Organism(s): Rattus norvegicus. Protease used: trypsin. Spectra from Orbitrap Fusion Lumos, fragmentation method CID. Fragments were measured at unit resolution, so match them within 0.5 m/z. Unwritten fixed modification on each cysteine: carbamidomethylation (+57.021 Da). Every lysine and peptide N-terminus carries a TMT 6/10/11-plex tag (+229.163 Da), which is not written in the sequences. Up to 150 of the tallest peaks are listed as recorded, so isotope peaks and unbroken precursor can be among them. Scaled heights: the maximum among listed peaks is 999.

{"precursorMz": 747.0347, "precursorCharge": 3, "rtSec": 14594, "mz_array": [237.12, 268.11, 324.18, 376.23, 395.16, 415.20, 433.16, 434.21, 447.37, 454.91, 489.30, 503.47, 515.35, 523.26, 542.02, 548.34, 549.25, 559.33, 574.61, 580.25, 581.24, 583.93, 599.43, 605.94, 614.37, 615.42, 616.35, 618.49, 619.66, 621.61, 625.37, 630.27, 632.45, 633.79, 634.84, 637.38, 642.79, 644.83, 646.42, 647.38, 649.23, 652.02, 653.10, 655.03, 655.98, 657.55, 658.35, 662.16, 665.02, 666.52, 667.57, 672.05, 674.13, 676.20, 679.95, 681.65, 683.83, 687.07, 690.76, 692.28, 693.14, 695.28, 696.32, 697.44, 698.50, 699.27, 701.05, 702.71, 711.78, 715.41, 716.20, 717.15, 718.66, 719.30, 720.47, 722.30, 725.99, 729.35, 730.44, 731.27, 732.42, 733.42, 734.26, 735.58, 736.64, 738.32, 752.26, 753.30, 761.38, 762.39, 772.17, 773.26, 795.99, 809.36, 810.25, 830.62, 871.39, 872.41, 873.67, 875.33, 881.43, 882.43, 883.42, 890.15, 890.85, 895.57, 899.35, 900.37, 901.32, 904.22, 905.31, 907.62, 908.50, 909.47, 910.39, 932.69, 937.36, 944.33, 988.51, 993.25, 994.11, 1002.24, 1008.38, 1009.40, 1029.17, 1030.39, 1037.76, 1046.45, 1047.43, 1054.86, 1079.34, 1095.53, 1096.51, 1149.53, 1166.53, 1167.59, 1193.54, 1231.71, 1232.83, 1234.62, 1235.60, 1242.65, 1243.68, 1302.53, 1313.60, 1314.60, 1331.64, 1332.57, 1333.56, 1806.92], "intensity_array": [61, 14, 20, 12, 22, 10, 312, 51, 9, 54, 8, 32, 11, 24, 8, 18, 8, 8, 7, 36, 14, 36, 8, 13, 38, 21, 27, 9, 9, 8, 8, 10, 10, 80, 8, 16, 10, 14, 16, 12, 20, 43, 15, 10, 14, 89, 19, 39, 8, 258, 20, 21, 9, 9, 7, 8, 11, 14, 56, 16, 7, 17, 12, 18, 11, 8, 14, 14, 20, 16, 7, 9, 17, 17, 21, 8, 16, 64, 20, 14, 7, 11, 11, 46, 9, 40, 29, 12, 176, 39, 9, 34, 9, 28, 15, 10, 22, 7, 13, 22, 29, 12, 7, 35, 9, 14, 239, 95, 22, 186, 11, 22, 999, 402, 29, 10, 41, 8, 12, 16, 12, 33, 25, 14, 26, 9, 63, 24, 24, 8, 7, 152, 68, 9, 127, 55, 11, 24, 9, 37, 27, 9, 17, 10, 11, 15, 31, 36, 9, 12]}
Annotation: 237.12 y2 | 433.16 y4 | 580.25 y5 | 809.36 y7 | 937.36 y8 | 1008.38 y9 | 1234.62 y11 | 1331.64 y12 | 614.37 b4 | 761.38 b5 | 908.50 b6 | 1231.71 b9 | 616.35 b9 2+ | 652.02 b10 2+ | 904.22 b14 2+ | 657.55 y12-H2O 2+ | 434.21 y4 13C | 581.24 y5 13C | 762.39 b5 13C | 810.25 y7 13C | 909.47 b6 13C | 1009.40 y9 13C | 1232.83 b9 13C | 1235.60 y11 13C
Peptide: AVDVFFPPEAQNDFPVAM(ox)
How sure: 99%
Chemical formula: C101[13C]4H152N21[15N]O30S; Explained intensity: 47%; Protein's organism: Rattus norvegicus; Measured neutral mass: 2238.082 Da; Termini: one end was not made by the enzyme